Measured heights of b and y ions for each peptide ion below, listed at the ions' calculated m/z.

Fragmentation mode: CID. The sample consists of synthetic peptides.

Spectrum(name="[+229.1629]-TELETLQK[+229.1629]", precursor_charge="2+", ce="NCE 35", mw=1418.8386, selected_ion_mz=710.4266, moz=[331.218, 359.737, 376.276, 460.260, 504.334, 545.321, 573.345, 617.418, 702.387, 718.466, 803.435, 847.509, 916.519, 960.593, 1044.578, 1089.635], rel_int=[25, 2, 63, 82, 63, 11, 47, 44, 100, 68, 42, 55, 40, 69, 42, 33], label=["b1", "y4^2", "y1", "b2", "y2", "y7^2", "b3", "y3", "b4", "y4", "b5", "y5", "b6", "y6", "b7", "y7"])

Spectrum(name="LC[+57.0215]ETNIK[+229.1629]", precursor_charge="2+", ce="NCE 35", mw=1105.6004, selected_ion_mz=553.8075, moz=[274.122, 376.276, 403.165, 417.250, 489.360, 497.265, 504.212, 603.403, 618.255, 704.450, 731.339, 833.493], rel_int=[15, 100, 10, 1, 27, 12, 9, 18, 10, 25, 31, 37], label=["b2", "y1", "b3", "y5^2", "y2", "y6^2", "b4", "y3", "b5", "y4", "b6", "y5"])

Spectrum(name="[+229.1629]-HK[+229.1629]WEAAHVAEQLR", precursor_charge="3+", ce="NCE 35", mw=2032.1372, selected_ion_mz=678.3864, moz=[273.156, 288.203, 358.208, 362.747, 367.229, 416.262, 426.738, 455.787, 462.257, 497.775, 520.308, 545.304, 555.827, 562.296, 591.345, 616.341, 655.336, 659.875, 709.409, 715.410, 724.487, 744.927, 809.449, 833.965, 852.469, 873.478, 910.566, 923.506, 930.020, 994.543, 1039.609, 1110.646, 1123.585, 1181.683, 1309.665], rel_int=[5, 3, 1, 17, 8, 18, 6, 20, 3, 4, 88, 17, 45, 3, 67, 53, 22, 100, 37, 40, 4, 26, 44, 53, 51, 29, 7, 21, 27, 29, 8, 6, 8, 21, 8], label=["y4^2", "y2", "y6^2", "b2^2", "b1", "y3", "y7^2", "b3^2", "y8^2", "y9^2", "b4^2", "y4", "b5^2", "y10^2", "b6^2", "y5", "y11^2", "b7^2", "b8^2", "y6", "b2", "b9^2", "b10^2", "y12^2", "y7", "b11^2", "b3", "y8", "b12^2", "y9", "b4", "b5", "y10", "b6", "y11"])

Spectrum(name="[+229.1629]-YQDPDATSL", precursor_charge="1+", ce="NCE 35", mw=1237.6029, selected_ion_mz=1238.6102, moz=[393.234, 521.292, 603.298, 636.319, 846.384, 848.399, 919.436, 1020.484, 1107.516], rel_int=[4, 10, 2, 100, 1, 50, 12, 14, 8], label=["b1", "b2", "y6", "b3", "y8", "b5", "b6", "b7", "b8"])

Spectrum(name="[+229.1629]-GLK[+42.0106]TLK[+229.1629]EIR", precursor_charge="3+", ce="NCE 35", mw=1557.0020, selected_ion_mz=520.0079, moz=[175.119, 287.192, 288.203, 336.218, 400.276, 417.246, 494.821, 570.381, 571.389, 579.874, 636.416, 671.429, 692.452, 784.513], rel_int=[7, 2, 45, 2, 2, 4, 1, 4, 15, 3, 100, 4, 17, 1], label=["y1", "b1", "y2", "b4^2", "b2", "y3", "y6^2", "b3", "b6^2", "y7^2", "y8^2", "b4", "b8^2", "b5"])

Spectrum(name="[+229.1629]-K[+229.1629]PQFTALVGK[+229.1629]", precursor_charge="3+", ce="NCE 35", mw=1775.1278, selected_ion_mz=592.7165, moz=[294.218, 342.744, 376.276, 406.773, 433.297, 480.308, 530.831, 532.366, 566.350, 622.892, 645.450, 672.426, 700.937, 716.487, 812.539, 817.534, 959.608, 964.603, 1131.693, 1189.714, 1244.777, 1343.845], rel_int=[6, 2, 8, 8, 59, 20, 32, 47, 53, 100, 22, 52, 9, 17, 4, 10, 1, 4, 1, 7, 1, 1], label=["b1^2", "b2^2", "y1", "b3^2", "y2", "b4^2", "b5^2", "y3", "b6^2", "b7^2", "y4", "b8^2", "b9^2", "y5", "b3", "y6", "b4", "y7", "b6", "y9", "b7", "b8"])

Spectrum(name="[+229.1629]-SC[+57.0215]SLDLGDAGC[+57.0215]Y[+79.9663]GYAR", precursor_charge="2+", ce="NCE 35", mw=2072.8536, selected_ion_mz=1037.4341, moz=[477.233, 564.265, 677.349, 709.271, 792.376, 869.301, 905.460, 926.323, 962.481, 997.360, 1077.508, 1112.387, 1148.546, 1169.408, 1205.567, 1282.492, 1397.519, 1510.603, 1899.749], rel_int=[2, 3, 4, 1, 38, 1, 8, 7, 4, 100, 38, 3, 5, 8, 1, 26, 3, 2, 2], label=["b2", "b3", "b4", "y5", "b5", "y6", "b6", "y7", "b7", "y8", "b8", "y9", "b9", "y10", "b10", "y11", "y12", "y13", "b15"])

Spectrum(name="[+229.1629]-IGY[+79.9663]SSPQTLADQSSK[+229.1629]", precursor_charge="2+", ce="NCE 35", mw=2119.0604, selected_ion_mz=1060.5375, moz=[343.254, 376.276, 400.276, 463.308, 550.340, 643.305, 678.398, 730.337, 793.425, 817.369, 864.462, 889.414, 914.422, 977.547, 1042.481, 1078.594, 1143.528, 1206.653, 1256.613, 1303.706, 1327.650, 1390.738, 1442.677, 1477.770, 1570.735, 1657.767, 1720.799, 1744.799, 1777.821], rel_int=[14, 11, 3, 9, 10, 14, 60, 6, 27, 7, 33, 1, 4, 18, 100, 16, 1, 6, 4, 44, 16, 11, 70, 8, 11, 2, 3, 2, 14], label=["b1", "y1", "b2", "y2", "y3", "b3", "y4", "b4", "y5", "b5", "y6", "y14^2", "b6", "y7", "b7", "y8", "b8", "y9", "b9", "y10", "b10", "y11", "b11", "y12", "b12", "b13", "y13", "b14", "y14"])

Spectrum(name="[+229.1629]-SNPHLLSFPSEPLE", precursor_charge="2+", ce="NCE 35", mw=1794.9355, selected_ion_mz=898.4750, moz=[358.197, 431.245, 487.240, 489.782, 528.298, 563.316, 574.272, 611.843, 634.830, 655.359, 665.357, 671.325, 683.356, 719.880, 740.378, 768.406, 778.441, 818.393, 824.948, 978.557, 1018.509, 1125.625, 1222.678, 1268.652, 1309.710, 1365.705, 1438.753], rel_int=[15, 8, 3, 5, 5, 5, 5, 5, 3, 10, 13, 46, 5, 49, 10, 41, 36, 31, 100, 18, 5, 46, 3, 8, 3, 5, 28], label=["y3", "b2", "y4", "b7^2", "b3", "b8^2", "y5", "b9^2", "y11^2", "b10^2", "b4", "y6", "y12^2", "b11^2", "y13^2", "b12^2", "b5", "y7", "b13^2", "b7", "y9", "b8", "b9", "y11", "b10", "y12", "b11"])

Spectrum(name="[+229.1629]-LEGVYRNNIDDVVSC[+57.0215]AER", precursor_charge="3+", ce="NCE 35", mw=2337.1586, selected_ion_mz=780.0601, moz=[343.254, 472.297, 474.279, 529.318, 531.301, 535.229, 588.322, 622.261, 628.387, 644.864, 702.378, 721.330, 759.891, 791.450, 809.425, 820.398, 855.897, 858.960, 902.476, 905.431, 933.942, 935.425, 982.491, 998.463, 1018.009, 1050.452, 1061.594, 1082.531, 1163.536, 1277.579, 1391.622, 1403.748], rel_int=[4, 9, 5, 4, 4, 2, 9, 10, 11, 6, 90, 11, 100, 10, 18, 46, 2, 14, 6, 2, 21, 47, 4, 11, 4, 11, 3, 25, 2, 2, 2, 1], label=["b1", "b2", "b6^2", "b3", "b7^2", "y4", "b8^2", "y5", "b4", "b9^2", "b10^2", "y6", "b11^2", "b5", "b12^2", "y7", "y14^2", "b13^2", "b14^2", "y15^2", "y16^2", "y8", "b15^2", "y17^2", "b16^2", "y9", "b7", "b17^2", "y10", "y11", "y12", "b10"])

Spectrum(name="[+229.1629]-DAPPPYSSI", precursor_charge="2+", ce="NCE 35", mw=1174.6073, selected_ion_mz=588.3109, moz=[219.134, 306.166, 345.197, 416.234, 469.229, 513.287, 566.282, 610.340, 663.335, 760.388, 831.425, 870.456, 957.488, 1044.520], rel_int=[10, 18, 8, 28, 5, 100, 33, 4, 5, 26, 8, 45, 36, 3], label=["y2", "y3", "b1", "b2", "y4", "b3", "y5", "b4", "y6", "y7", "y8", "b6", "b7", "b8"])

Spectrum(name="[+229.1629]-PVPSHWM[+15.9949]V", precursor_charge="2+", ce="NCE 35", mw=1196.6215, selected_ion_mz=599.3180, moz=[265.122, 374.221, 426.291, 451.201, 467.261, 540.779, 588.260, 610.376, 747.435, 772.345, 933.514], rel_int=[5, 21, 18, 15, 45, 100, 2, 7, 48, 11, 14], label=["y2", "b5^2", "b2", "y3", "b6^2", "b7^2", "y4", "b4", "b5", "y6", "b6"])